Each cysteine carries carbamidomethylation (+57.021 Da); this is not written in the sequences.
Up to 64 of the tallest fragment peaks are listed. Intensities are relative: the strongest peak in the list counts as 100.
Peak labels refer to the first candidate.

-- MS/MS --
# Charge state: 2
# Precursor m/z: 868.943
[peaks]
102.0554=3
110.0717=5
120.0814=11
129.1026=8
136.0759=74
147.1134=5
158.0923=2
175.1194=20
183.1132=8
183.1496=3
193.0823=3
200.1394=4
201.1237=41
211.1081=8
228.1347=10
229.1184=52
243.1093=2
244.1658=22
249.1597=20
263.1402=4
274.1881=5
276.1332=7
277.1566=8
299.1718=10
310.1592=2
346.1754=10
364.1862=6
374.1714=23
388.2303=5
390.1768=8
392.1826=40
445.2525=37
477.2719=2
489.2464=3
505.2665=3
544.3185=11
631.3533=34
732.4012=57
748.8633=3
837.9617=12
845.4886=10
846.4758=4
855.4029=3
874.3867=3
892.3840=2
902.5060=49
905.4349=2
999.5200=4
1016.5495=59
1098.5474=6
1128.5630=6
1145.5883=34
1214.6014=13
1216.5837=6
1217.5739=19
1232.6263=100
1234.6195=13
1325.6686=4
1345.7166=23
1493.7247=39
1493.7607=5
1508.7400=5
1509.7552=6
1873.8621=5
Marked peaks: y1 at 175.1194, y2 at 274.1881, y3 at 388.2303, y4 at 445.2525, y5 at 544.3185, y6 at 631.3533, y7 at 732.4012, y8 at 845.4886, y9 at 902.5060, y10 at 1016.5495, y11 at 1145.5883, y12 at 1232.6263, y13 at 1345.7166, b2 at 229.1184, b3 at 392.1826, b4 at 505.2665, y1-17 at 158.0923, y10-17 at 999.5200, y11-17 at 1128.5630, b2-18 at 211.1081, b3-18 at 374.1714, a1 at 102.0554, a2 at 201.1237, a3 at 364.1862, a4 at 477.2719, int YL-28 at 249.1597, int VY at 263.1402, int YL at 277.1566, imm Y at 136.0759
ID: EVYLSENGLTSVGNVR - secure
Formula: C74H121N21O27
Intensity explained: 73%
Backbone bonds with an ion: 14 of 15
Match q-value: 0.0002
Measured neutral mass: 1735.871 Da
Stretches of unproven order: E1-V2

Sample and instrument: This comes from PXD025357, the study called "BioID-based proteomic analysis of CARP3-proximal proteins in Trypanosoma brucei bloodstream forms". Origin (species): Trypanosoma brucei. Sample details: material: cells; time: bloodstream form. The proteins underwent trypsin digestion. Spectra from Q Exactive. Fragments with a clear isotope pattern were recalculated as singly charged ions.